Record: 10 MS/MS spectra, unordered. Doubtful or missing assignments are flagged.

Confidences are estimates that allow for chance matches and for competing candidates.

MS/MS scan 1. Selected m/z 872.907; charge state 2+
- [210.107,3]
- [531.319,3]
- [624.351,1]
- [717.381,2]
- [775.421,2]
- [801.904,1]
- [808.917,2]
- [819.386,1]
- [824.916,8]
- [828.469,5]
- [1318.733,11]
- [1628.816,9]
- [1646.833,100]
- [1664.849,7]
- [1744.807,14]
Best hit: S(ph)GSDAGEAR(+6)PPTPASPR(+6)
Chance of being right: 0.45
Next best: SGS(ph)DAGEAR(+6)PPTPASPR(+6) (0.45)
These differ only in where the modification sits.
Protein match: Signal-induced proliferation-associated protein 1 (SIPA1, Q96FS4) | Location: 53-69 | Species: Homo sapiens
Fragment annotation (best match): 828.469: y8 | 531.319: y10(2+) | 624.351: y12(2+) | 1318.733: y13 | 717.381: y14(2+) | 1744.807: parent

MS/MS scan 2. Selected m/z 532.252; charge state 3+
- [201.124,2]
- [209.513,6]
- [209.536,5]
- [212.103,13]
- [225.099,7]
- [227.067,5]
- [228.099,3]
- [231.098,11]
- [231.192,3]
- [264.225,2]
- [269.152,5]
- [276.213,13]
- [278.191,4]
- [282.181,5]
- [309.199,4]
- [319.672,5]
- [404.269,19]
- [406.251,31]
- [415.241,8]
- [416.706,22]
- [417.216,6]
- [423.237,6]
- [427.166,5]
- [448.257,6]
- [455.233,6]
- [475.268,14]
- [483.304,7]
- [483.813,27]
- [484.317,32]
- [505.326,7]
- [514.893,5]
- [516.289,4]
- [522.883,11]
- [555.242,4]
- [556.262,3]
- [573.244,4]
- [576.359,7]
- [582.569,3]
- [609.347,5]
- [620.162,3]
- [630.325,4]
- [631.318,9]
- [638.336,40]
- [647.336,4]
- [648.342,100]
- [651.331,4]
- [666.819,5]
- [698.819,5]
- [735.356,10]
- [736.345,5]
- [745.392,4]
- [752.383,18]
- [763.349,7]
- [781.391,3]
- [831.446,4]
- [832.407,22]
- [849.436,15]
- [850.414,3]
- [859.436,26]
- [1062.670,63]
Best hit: R(+6)LQEDPNYS(ph)PQR(+6)
Chance of being right: 0.99
Next best: none
Molecular formula: C51[13C]12H100N21O25P | Protein match: Large proline-rich protein BAG6 (BAG6, P46379) | Location: 1109-1120 | Species: Homo sapiens | Order not shown by the fragments: R1-L2, E4-D5, Q11-R12
Fragment annotation: 309.199: y2 | 406.251: y3 | 573.244: y4 | 276.213: b2 | 404.269: b3 | 648.342: b5 | 745.392: b6 | 859.436: b7 | 475.268: y4-H3PO4 | 555.242: y4-H2O | 638.336: y5-H3PO4 | 319.672: y5-H3PO4(2+) | 752.383: y6-H3PO4 | 849.436: y7-H3PO4 | 516.289: b4-NH3 | 630.325: b5-H2O | 631.318: b5-NH3 | 831.446: a7 | 212.103: internal PN

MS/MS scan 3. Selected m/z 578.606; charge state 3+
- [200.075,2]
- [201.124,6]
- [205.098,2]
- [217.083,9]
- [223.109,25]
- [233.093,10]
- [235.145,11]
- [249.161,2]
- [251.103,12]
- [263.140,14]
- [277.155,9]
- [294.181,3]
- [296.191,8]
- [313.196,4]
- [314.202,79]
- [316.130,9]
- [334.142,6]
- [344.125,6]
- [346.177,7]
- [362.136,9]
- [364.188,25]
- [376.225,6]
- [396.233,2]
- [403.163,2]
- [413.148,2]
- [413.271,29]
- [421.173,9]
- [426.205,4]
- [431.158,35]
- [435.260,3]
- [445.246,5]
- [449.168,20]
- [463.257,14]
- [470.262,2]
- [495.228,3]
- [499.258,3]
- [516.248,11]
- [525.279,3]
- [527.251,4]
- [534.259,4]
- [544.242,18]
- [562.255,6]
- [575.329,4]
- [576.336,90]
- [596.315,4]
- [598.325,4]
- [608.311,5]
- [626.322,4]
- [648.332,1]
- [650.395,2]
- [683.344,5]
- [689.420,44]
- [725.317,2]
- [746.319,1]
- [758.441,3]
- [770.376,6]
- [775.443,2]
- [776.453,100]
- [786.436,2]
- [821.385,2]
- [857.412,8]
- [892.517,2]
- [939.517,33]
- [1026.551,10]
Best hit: SSTPLPT(ph)ISSSAENTR(+6)
Chance of being right: 0.20
Next best: SST(ph)PLPTISSSAENTR(+6) (0.15); S(ph)STPLPTISSSAENTR(+6) (0.15); SS(ph)TPLPTISSSAENTR(+6) (0.10)
These differ only in where the modification sits.
Fragment annotation (best match): 396.233: y3 | 525.279: y4 | 263.140: y4(2+) | 596.315: y5 | 683.344: y6 | 770.376: y7 | 857.412: y8 | 746.319: b7-H2O

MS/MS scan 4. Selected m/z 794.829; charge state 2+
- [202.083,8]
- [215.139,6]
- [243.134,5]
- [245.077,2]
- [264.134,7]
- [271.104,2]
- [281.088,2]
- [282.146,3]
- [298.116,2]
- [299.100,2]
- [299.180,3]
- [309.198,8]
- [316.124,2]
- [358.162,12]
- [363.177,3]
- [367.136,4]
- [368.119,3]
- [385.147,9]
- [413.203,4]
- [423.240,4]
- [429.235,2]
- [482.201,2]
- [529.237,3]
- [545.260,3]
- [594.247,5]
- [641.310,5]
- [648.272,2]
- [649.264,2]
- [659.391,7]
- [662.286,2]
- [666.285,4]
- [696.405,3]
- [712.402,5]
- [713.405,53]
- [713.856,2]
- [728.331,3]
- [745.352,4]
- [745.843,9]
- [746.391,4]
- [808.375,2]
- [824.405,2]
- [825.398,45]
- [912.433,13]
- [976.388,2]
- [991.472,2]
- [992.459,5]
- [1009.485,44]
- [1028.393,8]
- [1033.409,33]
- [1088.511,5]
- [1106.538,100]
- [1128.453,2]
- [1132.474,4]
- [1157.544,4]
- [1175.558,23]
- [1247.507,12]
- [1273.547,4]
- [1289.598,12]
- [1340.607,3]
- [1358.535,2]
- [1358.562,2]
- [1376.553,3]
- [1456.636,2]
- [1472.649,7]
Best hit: NSNS(ph)PPSPSSMNQR(+6)
Chance of being right: 0.99
Next best: none
Molecular formula: C52[13C]6H96N21O27PS | Protein match: Interferon regulatory factor 2-binding protein 2 (IRF2BP2, Q7Z5L9) | Location: 454-467 | Species: Homo sapiens | Order not shown by the fragments: N1-S2, P8-S9, S10-M11, Q13-R14
Fragment annotation: 309.198: y2 | 423.240: y3 | 641.310: y5 | 825.398: y7 | 413.203: y7(2+) | 912.433: y8 | 1009.485: y9 | 1106.538: y10 | 1273.547: y11 | 202.083: b2 | 316.124: b3 | 808.375: y7-NH3 | 991.472: y9-H2O | 992.459: y9-NH3 | 545.260: y10-NH3(2+) | 1175.558: y11-H3PO4 | 1289.598: y12-H3PO4 | 298.116: b3-H2O | 299.100: b3-NH3 | 385.147: b4-H3PO4 | 482.201: b5-H3PO4 | 666.285: b7-H3PO4 | 745.843: parent-H3PO4(2+) | 264.134: internal PPS-H2O | 282.146: internal PPS

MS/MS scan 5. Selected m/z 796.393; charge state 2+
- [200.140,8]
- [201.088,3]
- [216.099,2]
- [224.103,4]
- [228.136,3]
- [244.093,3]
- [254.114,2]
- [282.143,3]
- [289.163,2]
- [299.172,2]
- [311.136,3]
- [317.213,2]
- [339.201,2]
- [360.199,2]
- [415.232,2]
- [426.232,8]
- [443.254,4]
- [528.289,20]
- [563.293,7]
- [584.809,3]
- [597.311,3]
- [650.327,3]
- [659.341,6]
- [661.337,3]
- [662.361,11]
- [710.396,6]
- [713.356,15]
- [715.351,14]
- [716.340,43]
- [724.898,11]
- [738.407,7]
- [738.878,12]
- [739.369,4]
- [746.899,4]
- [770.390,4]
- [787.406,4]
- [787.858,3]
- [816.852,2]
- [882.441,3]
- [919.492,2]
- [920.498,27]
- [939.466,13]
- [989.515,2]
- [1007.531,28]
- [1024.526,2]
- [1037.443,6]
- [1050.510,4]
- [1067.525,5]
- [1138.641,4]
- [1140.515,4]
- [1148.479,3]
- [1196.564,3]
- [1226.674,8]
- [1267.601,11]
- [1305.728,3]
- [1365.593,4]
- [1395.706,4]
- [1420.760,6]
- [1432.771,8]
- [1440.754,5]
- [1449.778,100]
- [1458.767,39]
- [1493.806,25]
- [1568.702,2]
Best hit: TS(ph)PSK(+4)SPFLHSGMK(+4)
Chance of being right: 0.50
Next best: T(ph)SPSK(+4)SPFLHSGMK(+4) (0.50)
These differ only in where the modification sits.
Protein match: AT-rich interactive domain-containing protein 1A (ARID1A, O14497) | Location: 1599-1612 | Species: Homo sapiens
Fragment annotation (best match): 339.201: y3 | 426.232: y4 | 563.293: y5 | 920.498: y8 | 1007.531: y9 | 1226.674: y11 | 659.341: y6-NH3 | 989.515: y9-H2O | 1305.728: y12-H2O

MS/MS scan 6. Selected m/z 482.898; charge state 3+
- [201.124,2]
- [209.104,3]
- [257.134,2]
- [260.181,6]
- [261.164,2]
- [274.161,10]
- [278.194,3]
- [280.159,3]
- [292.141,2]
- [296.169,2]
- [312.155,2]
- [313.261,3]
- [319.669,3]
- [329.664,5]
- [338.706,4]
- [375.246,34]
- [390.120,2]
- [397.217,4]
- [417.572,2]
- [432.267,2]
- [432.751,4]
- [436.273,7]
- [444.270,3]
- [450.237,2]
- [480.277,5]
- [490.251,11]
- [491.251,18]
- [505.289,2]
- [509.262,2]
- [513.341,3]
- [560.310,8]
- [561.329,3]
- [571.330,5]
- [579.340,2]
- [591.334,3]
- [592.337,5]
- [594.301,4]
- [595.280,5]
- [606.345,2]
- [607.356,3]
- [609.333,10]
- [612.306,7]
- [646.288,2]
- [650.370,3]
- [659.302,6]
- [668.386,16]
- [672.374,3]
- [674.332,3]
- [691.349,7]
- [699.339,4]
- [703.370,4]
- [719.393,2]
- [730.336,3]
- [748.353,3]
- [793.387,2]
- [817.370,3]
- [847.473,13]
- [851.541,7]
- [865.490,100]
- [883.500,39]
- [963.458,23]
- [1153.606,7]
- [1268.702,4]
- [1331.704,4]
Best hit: LR(+6)S(ph)FSASQSTDR(+6)
Chance of being right: 0.65
Next best: LR(+6)SFS(ph)ASQSTDR(+6) (0.20)
These differ only in where the modification sits.
Protein match: Zinc finger and BTB domain-containing protein 21 (ZBTB21, Q9ULJ3) | Location: 407-418 | Species: Homo sapiens
Fragment annotation (best match): 296.169: y2 | 397.217: y3 | 612.306: y5 | 699.339: y6 | 748.353: b6 | 963.458: b8 | 594.301: y5-H2O | 595.280: y5-NH3 | 579.340: b5-H3PO4 | 659.302: b5-H2O | 650.370: b6-H3PO4 | 730.336: b6-H2O | 817.370: b7-H2O | 450.237: parent-H3PO4(3+)

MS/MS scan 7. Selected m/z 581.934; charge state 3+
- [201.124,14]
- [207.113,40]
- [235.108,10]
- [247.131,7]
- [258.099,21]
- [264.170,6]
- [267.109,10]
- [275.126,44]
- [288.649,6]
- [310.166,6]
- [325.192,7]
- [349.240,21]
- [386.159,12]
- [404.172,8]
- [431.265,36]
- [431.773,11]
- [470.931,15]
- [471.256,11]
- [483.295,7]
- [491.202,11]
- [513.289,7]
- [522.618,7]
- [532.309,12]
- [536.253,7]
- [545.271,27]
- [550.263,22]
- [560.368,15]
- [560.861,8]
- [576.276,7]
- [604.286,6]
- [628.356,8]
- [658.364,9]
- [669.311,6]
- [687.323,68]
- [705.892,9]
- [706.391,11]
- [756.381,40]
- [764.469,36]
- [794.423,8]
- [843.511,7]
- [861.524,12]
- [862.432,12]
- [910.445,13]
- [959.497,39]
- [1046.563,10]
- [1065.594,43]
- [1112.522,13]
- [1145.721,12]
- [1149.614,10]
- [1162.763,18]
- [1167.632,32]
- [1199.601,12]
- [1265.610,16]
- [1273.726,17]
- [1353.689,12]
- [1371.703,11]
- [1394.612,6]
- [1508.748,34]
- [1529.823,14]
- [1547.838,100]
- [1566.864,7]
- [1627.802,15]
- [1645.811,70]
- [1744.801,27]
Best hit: HHESIT(ph)PPSR(+6)S(ph)PTK(+4)
Chance of being right: 0.90
Next best: HHESIT(ph)PPS(ph)R(+6)SPTK(+4) (0.10)
These differ only in where the modification sits.
Molecular formula: C61[13C]6H106[2H]4N22O28P2 | Protein match: Structure-specific endonuclease subunit SLX4 (SLX4, Q8IY92) | Location: 1671-1684 | Species: Homo sapiens | Order not shown by the fragments: P7-S11, P12-K14
Fragment annotation (best match): 349.240: y3 | 959.497: y8 | 536.253: y13(3+) | 275.126: b2 | 404.172: b3 | 491.202: b4 | 604.286: b5 | 764.469: y7-H3PO4 | 861.524: y8-H3PO4 | 431.265: y8-H3PO4(2+) | 1371.703: y12-H3PO4 | 1508.748: y13-H3PO4 | 386.159: b3-H2O | 687.323: b6-H3PO4 | 247.131: a2

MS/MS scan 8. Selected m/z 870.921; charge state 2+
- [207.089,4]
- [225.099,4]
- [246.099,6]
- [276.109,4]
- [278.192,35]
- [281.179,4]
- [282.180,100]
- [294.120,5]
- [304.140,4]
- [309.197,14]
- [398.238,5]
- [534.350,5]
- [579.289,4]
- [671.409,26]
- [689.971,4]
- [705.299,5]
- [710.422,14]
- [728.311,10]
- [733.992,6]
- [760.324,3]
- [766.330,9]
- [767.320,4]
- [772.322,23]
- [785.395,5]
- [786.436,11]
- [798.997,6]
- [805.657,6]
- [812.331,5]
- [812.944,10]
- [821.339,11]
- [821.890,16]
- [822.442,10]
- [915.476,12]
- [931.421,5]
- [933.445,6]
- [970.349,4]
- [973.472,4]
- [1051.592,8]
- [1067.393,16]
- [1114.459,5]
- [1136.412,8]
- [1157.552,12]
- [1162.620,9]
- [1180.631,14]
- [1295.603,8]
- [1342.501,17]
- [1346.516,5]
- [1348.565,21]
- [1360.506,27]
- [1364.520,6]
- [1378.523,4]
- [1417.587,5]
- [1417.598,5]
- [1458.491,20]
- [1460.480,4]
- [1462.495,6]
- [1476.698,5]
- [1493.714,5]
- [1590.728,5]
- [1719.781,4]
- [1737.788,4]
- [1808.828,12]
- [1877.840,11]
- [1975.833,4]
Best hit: TK(+4)ETDSPST(ph)PGK(+4)DQR(+6)
Chance of being right: 0.15
Next best: TK(+4)ETDS(ph)PSTPGK(+4)DQR(+6) (0.10); TK(+4)ETDSPS(ph)TPGK(+4)DQR(+6) (0.05)
These differ only in where the modification sits.
Fragment annotation (best match): 309.197: y2 | 710.422: y6 | 579.289: b5 | 933.445: b9-H3PO4

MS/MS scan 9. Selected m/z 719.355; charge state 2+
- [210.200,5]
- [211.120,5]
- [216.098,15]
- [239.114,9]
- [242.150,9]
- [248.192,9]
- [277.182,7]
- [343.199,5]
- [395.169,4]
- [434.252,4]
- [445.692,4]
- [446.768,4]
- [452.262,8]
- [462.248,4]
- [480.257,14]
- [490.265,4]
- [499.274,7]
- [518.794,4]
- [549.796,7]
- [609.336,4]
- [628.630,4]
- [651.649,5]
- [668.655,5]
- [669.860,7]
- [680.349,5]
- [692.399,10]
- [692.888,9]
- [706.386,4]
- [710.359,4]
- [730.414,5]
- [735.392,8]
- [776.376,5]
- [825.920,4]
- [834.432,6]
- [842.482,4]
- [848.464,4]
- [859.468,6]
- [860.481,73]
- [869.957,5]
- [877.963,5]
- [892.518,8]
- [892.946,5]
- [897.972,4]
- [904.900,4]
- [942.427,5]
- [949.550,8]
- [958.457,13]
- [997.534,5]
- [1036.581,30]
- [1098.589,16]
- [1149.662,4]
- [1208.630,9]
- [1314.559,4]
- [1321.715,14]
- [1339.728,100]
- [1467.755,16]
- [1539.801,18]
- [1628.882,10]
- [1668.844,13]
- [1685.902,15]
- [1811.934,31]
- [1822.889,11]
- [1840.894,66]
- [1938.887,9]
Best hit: LQTHPSLASQGS(ph)K(+4)
Chance of being right: 0.60
Next best: LQTHPSLAS(ph)QGSK(+4) (0.20)
These differ only in where the modification sits.
Protein match: MyoD family inhibitor (MDFI, Q99750) | Location: 130-142 | Species: Homo sapiens
Fragment annotation (best match): 958.457: y9 | 242.150: b2 | 343.199: b3 | 480.257: b4 | 848.464: b8 | 277.182: y3-H3PO4 | 860.481: y9-H3PO4 | 997.534: y10-H3PO4 | 499.274: y10-H3PO4(2+) | 1098.589: y11-H3PO4 | 549.796: y11-H3PO4(2+) | 462.248: b4-H2O | 452.262: a4 | 710.359: parent-H2O(2+)

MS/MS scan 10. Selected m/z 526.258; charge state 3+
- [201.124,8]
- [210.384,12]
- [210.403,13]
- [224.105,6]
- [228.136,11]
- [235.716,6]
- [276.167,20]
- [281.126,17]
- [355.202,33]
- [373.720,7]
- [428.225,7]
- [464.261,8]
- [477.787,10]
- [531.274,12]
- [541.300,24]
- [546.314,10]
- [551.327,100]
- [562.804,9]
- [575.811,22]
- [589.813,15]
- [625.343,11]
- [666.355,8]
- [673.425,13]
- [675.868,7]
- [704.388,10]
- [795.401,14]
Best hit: AGTVS(ph)PGK(+4)EDPVSSR(+6)
Chance of being right: 0.99
Next best: none
Molecular formula: C55[13C]6H100[2H]4N19O27P | Protein match: G protein-regulated inducer of neurite outgrowth 1 (GPRIN1, Q7Z2K8) | Location: 448-462 | Species: Homo sapiens | Order not shown by the fragments: A1-S5, P6-G7, P11-V12, S13-R15
Fragment annotation: 355.202: y3 | 551.327: y5 | 276.167: y5(2+) | 666.355: y6 | 795.401: y7 | 464.261: y8(2+) | 541.300: y10(2+) | 575.811: y11-H3PO4(2+) | 625.343: y12-H3PO4(2+) | 675.868: y13-H3PO4(2+) | 704.388: y14-H3PO4(2+) | 562.804: b12-H3PO4(2+) | 201.124: internal TV | 531.274: internal PGK(+4)ED

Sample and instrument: The analysed material came from Homo sapiens. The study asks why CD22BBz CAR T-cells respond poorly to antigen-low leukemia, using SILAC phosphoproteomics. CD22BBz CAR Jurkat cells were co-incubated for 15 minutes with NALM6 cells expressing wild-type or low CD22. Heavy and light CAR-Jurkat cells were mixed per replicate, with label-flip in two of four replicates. The peptides come from proteins digested with trypsin. MS/MS acquired on Q Exactive HF-X. Peaks come from MaxQuant's processed lists, in which most multiply charged fragments are given as 1+.